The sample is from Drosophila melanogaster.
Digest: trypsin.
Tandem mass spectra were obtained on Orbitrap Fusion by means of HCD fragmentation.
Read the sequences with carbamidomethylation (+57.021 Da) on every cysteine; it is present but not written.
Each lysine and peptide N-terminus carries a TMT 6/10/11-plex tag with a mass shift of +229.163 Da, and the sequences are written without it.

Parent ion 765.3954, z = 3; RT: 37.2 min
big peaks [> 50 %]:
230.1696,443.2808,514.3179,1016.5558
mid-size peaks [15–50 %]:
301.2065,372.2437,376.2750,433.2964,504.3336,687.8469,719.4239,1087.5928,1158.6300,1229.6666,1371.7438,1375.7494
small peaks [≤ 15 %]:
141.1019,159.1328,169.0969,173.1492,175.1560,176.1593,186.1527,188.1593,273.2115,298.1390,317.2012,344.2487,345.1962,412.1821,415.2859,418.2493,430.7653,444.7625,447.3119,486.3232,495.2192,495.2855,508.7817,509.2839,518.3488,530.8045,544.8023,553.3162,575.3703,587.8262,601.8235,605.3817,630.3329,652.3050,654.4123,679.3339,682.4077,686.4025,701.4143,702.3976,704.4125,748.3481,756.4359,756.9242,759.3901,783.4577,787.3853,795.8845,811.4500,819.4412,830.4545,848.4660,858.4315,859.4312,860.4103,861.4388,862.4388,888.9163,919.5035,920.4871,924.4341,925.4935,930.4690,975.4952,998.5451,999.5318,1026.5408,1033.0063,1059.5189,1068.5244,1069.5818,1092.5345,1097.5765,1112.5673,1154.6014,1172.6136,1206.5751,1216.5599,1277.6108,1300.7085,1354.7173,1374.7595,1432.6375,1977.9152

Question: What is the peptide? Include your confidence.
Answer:
  DGKEEANGDTDEGAAK | 99%

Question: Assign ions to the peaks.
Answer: 230.1696 cleaved tag, 317.2012 a1, 345.1962 b1, 376.2750 y1, 444.7625 b4^2, 447.3119 y2, 509.2839 b5^2, 518.3488 y3, 544.8023 b6^2, 575.3703 y4, 601.8235 b7^2, 630.3329 b8^2, 679.3339 b9-NH3^2, 686.4025 y5-H2O, 687.8469 b9^2, 704.4125 y5, 759.3901 prec-H2O^3, 795.8845 b11^2, 819.4412 y6, 860.4103 b12^2, 888.9163 b13^2, 920.4871 y7, 924.4341 b14^2, 975.4952 y15^2, 1092.5345 y9, 1206.5751 y10, 1277.6108 y11

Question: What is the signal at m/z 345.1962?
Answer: m/z 345.1962 is assigned as b1, that is, the first residue (D), charge 1+.

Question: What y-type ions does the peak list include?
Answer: y1, y2, y3, y4, y5, y6, y7, y9, y10, y11 and y15.